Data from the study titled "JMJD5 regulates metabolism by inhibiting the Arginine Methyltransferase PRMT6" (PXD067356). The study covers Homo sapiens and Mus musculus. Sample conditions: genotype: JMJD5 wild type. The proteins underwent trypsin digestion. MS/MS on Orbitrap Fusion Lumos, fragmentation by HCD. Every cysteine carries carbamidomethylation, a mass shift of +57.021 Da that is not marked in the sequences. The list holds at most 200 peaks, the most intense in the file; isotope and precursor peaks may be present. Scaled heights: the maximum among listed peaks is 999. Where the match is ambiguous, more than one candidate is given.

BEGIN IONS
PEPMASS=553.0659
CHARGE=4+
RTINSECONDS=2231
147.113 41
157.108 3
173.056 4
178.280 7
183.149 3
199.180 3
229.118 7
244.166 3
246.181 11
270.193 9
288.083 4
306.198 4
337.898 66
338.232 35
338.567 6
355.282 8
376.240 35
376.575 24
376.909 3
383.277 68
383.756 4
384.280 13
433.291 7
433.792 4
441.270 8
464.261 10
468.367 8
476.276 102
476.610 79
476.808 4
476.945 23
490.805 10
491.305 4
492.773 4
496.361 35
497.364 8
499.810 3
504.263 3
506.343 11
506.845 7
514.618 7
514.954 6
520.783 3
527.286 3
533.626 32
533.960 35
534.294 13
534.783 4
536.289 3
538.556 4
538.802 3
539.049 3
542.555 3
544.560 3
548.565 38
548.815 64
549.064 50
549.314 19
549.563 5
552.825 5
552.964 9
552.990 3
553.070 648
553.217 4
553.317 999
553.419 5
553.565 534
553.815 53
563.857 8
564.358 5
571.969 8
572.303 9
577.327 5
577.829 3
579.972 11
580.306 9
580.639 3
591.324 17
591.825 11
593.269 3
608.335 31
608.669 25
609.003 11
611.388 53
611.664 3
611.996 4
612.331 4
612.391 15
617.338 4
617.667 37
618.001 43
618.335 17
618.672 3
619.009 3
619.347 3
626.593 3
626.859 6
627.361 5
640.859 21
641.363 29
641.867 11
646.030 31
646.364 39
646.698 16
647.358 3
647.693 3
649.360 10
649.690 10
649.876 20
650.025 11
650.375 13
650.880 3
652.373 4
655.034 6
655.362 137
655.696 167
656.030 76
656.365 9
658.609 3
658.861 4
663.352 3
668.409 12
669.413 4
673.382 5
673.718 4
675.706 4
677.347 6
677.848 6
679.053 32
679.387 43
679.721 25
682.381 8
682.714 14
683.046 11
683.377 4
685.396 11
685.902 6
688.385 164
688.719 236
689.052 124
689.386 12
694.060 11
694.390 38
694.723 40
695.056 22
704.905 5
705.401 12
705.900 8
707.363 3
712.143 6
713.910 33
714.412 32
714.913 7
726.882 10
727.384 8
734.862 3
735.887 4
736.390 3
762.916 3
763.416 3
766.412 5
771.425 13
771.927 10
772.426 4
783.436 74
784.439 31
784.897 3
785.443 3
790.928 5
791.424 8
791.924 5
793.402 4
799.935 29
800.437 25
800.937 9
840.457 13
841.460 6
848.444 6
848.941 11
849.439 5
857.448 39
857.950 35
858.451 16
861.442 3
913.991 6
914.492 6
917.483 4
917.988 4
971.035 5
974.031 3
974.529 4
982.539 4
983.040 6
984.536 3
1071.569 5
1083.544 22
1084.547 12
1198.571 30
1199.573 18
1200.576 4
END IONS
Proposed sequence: RLLIDGDGAGDDRRINLLVK
Certainty: 0.99
Other contenders: none
PTMs: none
Monoisotopic mass: 2208.2339 Da
Mass error: +0.3 ppm
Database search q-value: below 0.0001
Order not fixed by the main ion series: R1-L2, G10-D11, I15-N16
Matched peaks: y1 147.11; y2 246.18; y8++ 506.34; y8+++ 337.90; y9++ 563.86; y9+++ 376.24; y11++ 649.88; y12++ 685.40; y13++ 713.91; y13+++ 476.28; y14++ 771.43; y14+++ 514.62; y15++ 799.94; y15+++ 533.63; y16++ 857.45; y16+++ 571.97; y17++ 913.99; y18+++ 647.36; b2 270.19; b3 383.28; b4 496.36; b5 611.39; b5++ 306.20; b6 668.41; b7 783.44; b8 840.46; b11 1083.54; b12 1198.57; b14+++ 504.26; b16+++ 579.97; b17+++ 617.67; b18++ 982.54; b18+++ 655.36; b19+++ 688.39; y11-NH3++ 641.36; y13-H2O++ 704.91; y13-NH3++ 705.40; y14-NH3++ 762.92; y15-H2O++ 790.93; y15-NH3++ 791.42; y16-H2O++ 848.44; y16-NH3++ 848.94; b7-NH3 766.41; b17-NH3++ 917.48; b18-NH3++ 974.03; a3 355.28; a4 468.37; precursor-H2O++++ 548.57; precursor-NH3++++ 548.82; precursor++++ 553.07; int DG 173.06; int ID 229.12; int DGD 288.08; y8+++ isotope 338.23; y8+++ 2nd isotope 338.57; y9+++ isotope 376.58; y9+++ 2nd isotope 376.91; b3 isotope 384.28; y13+++ isotope 476.61; y13+++ 2nd isotope 476.95; b4 isotope 497.36; y8++ isotope 506.85; y14+++ isotope 514.95; y15+++ isotope 533.96; y15+++ 2nd isotope 534.29; precursor-NH3++++ isotope 549.06; precursor-NH3++++ 2nd isotope 549.31; precursor-NH3++++ 3rd isotope 549.56; precursor++++ isotope 553.32; precursor++++ 2nd isotope 553.57; precursor++++ 3rd isotope 553.82; y9++ isotope 564.36; y16+++ isotope 572.30; b16+++ isotope 580.31; b16+++ 2nd isotope 580.64; b17+++ isotope 618.00; b17+++ 2nd isotope 618.34; b17+++ 3rd isotope 618.67; y11-NH3++ isotope 641.87; y18+++ isotope 647.69; y11++ isotope 650.38; y11++ 2nd isotope 650.88; b18+++ isotope 655.70; b18+++ 2nd isotope 656.03; b18+++ 3rd isotope 656.37; b6 isotope 669.41; y12++ isotope 685.90; b19+++ isotope 688.72; b19+++ 2nd isotope 689.05; b19+++ 3rd isotope 689.39; y13-NH3++ isotope 705.90; y13++ isotope 714.41; y13++ 2nd isotope 714.91; y14-NH3++ isotope 763.42; y14++ isotope 771.93; y14++ 2nd isotope 772.43; b7 isotope 784.44; b7 2nd isotope 785.44; y15-NH3++ isotope 791.92; y15++ isotope 800.44; y15++ 2nd isotope 800.94; b8 isotope 841.46; y16-NH3++ isotope 849.44; y16++ isotope 857.95; y16++ 2nd isotope 858.45; y17++ isotope 914.49; b17-NH3++ isotope 917.99; b18-NH3++ isotope 974.53; b18++ isotope 983.04; b11 isotope 1084.55; b12 isotope 1199.57; b12 2nd isotope 1200.58